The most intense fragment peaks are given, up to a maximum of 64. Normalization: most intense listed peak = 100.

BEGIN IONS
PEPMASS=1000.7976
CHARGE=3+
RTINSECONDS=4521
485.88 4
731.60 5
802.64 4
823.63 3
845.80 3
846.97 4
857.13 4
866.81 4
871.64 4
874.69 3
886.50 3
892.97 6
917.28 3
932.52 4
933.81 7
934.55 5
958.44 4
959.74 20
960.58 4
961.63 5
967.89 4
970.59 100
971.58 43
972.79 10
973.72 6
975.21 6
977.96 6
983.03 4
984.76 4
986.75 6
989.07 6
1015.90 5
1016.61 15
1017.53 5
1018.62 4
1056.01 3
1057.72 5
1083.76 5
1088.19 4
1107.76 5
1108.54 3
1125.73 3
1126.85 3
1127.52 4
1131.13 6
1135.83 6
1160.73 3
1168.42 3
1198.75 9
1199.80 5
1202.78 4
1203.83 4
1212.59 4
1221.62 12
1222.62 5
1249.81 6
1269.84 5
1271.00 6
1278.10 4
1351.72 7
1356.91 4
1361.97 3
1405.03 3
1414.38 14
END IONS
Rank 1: EAEDAKDAYDLEM[Oxidation]FSADIPAADIQSIR (probable, 90%)
Theoretical neutral mass: 2999.3706 Da | Mass error: +0.1 ppm | Share of listed intensity explained: 43% | Bonds covered: 5 of 26 | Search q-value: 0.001 | Protein match: Multidrug efflux pump subunit AcrA (Membrane-fusion protein) (SAMN02745229_00488, A0A1M5T5S8) | Protein positions: 230-256 | Measured neutral mass: 2999.371 Da
Matched peaks: 970.59 y9; 1083.76 y10; 1198.75 y11; 1221.62 b11; 959.74 b17^2+; 1249.81 b23^2+; 971.58 y9 M+1; 1199.80 y11 M+1; 1222.62 b11 M+1

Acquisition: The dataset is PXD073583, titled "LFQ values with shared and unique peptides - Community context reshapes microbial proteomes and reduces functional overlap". Conditions of this sample: medium: YCFA medium. The proteins were cleaved with trypsin. The fragmentation method was CID. Fragment masses are of low resolution, good to about 0.5 m/z.